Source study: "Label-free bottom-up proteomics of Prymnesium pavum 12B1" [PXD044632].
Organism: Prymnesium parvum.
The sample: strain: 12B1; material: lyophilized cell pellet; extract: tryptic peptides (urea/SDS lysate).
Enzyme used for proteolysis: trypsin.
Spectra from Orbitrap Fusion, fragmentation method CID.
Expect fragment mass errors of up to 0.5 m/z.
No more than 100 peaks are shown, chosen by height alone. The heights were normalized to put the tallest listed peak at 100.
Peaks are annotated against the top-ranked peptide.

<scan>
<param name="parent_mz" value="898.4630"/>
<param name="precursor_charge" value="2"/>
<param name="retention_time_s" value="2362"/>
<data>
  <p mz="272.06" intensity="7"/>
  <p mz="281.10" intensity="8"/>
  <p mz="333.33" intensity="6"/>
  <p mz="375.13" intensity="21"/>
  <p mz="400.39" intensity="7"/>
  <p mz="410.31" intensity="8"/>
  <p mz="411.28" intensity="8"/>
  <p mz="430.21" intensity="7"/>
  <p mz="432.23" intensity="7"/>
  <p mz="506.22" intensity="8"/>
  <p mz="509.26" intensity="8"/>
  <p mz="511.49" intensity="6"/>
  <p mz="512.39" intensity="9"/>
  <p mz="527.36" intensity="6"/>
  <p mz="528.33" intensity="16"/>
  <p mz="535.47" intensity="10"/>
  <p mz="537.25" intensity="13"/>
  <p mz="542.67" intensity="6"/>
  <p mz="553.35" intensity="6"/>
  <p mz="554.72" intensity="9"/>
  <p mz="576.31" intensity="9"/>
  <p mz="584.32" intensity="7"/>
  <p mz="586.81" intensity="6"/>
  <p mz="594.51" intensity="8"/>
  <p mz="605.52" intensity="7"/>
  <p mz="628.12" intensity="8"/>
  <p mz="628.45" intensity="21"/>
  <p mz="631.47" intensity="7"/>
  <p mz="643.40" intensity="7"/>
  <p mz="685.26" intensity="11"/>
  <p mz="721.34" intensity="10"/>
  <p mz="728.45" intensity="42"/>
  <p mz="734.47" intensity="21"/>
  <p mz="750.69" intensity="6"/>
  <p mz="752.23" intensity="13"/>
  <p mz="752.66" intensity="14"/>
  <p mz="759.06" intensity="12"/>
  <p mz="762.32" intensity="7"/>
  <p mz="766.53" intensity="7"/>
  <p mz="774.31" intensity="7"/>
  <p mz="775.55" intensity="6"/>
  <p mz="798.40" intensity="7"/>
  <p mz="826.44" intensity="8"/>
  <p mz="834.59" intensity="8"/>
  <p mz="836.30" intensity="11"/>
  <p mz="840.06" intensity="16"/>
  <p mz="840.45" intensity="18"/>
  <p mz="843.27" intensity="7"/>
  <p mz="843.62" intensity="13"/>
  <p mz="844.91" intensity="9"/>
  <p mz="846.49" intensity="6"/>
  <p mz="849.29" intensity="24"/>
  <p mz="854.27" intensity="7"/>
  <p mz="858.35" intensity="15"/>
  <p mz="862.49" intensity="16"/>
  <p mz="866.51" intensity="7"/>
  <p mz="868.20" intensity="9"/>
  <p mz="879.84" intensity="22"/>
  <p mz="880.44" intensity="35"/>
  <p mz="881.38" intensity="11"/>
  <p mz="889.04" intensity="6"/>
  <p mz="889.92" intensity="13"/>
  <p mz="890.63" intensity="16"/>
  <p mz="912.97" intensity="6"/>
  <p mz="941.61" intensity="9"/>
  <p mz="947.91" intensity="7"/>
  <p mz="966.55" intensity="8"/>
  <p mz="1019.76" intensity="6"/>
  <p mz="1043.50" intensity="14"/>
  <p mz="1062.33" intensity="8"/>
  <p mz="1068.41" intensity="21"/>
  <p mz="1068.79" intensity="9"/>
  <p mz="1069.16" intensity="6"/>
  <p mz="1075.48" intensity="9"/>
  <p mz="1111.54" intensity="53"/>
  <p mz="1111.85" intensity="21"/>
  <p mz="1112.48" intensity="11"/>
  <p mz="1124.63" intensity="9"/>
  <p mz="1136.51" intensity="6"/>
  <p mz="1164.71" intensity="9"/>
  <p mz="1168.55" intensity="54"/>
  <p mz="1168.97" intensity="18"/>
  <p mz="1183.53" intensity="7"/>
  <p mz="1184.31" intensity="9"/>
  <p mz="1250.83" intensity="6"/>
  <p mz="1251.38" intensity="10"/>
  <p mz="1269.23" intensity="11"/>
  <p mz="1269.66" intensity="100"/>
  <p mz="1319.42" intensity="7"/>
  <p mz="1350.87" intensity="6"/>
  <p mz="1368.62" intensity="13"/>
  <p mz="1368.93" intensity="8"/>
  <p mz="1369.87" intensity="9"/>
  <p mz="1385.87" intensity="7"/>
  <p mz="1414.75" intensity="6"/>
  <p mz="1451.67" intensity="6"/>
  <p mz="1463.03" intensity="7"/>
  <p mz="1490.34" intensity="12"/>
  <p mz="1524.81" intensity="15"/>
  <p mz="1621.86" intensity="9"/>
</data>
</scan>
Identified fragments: y2 272.06, y5 528.33, y7 728.45, y8 843.62, y11 1111.54, y12 1168.55, y13 1269.66, y14 1368.62, y17++ 834.59, b5 527.36, b6 628.45, b11 1068.41, b16 1524.81, b17 1621.86, y8-NH3 826.44, b3-H2O 281.10, b4-H2O 410.31, b4-NH3 411.28, b5-H2O 509.26, b13-H2O 1250.83, b7 or y14++ 685.26
Sequences that fit: {"KAVEVTGPNGDTVQGAPR": "99%"}
PTMs: none; Formula: C75H126N24O27; Calculated monoisotopic mass: 1794.9224 Da; Explained intensity: 35%; Source protein: CSD domain-containing protein (AB1Y20_005265, A0AB34J5C2); Location: 161-178; Species: Prymnesium parvum; Precursor neutral mass: 1794.911 Da; Order not shown by the fragments: A2-E4, P8-G10, T12-V13, Q14-A16